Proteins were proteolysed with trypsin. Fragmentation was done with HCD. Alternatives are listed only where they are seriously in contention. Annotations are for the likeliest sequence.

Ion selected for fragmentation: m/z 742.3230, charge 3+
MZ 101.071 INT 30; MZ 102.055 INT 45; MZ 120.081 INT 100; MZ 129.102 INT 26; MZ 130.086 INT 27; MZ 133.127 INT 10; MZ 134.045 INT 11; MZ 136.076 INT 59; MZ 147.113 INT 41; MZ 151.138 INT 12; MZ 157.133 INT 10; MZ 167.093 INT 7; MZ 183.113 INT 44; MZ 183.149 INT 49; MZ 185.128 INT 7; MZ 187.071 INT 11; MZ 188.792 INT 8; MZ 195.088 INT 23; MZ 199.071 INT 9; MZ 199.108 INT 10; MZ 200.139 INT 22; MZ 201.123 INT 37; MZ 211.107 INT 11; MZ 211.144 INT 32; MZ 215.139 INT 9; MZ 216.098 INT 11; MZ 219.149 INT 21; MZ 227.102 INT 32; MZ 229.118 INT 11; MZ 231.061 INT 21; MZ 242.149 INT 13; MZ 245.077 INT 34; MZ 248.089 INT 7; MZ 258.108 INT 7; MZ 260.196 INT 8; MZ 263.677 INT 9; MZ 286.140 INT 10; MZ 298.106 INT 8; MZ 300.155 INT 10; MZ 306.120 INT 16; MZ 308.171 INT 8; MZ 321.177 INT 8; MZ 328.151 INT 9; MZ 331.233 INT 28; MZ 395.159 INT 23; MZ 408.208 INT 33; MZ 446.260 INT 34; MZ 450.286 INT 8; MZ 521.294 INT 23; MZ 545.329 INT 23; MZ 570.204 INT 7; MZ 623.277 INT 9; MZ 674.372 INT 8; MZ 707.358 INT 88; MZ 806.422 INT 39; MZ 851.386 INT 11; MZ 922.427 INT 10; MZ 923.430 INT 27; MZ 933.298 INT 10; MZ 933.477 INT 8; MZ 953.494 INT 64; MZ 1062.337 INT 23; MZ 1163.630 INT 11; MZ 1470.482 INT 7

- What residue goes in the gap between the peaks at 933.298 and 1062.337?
  They sit 129.039 apart, and that matches glutamate (E) (residue mass 129.043).

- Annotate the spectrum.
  {"y1": 147.11, "y3": 321.18, "y4": 408.21, "y5": 521.29, "y7": 707.36, "y8": 806.42, "y9": 953.49, "y11": 1163.63, "y17(3+)": 623.28, "b2": 229.12, "b8": 933.30, "b9": 1062.34, "y1-H2O": 129.10, "y1-NH3": 130.09, "b2-H2O": 211.11, "b5-H2O": 570.20, "a1": 102.06, "a2": 201.12, "int(PI-CO)": 183.15, "int(GE)": 187.07, "int(EP-CO)": 199.11, "int(PI)": 211.14, "int(EP)": 227.10, "int(DD)": 231.06, "int(ED)": 245.08, "int(VGE)": 286.14, "int(GEI)": 300.16, "F immonium": 120.08}

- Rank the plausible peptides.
  1) EVEDDDDDEPIFVGEISSSK: high, 99%